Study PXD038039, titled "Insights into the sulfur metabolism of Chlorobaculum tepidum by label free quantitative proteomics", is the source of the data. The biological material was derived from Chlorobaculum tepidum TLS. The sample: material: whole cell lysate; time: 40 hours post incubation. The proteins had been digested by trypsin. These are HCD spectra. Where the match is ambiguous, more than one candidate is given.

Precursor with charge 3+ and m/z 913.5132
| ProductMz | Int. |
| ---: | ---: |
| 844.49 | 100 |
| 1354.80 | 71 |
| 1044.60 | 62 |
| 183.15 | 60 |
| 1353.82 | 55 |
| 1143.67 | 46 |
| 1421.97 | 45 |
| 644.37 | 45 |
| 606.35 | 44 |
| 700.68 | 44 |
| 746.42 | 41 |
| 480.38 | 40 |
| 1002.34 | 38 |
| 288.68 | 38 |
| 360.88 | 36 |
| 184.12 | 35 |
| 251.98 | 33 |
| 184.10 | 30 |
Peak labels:
y6: 644.37
y8: 844.49
y10: 1044.60
y11: 1143.67
y13: 1353.82
Possible peptides: {"GAVNAEVTITLASGTPIVSIVTIGAVER": "60%"}
Precursor neutral mass: 2737.518 Da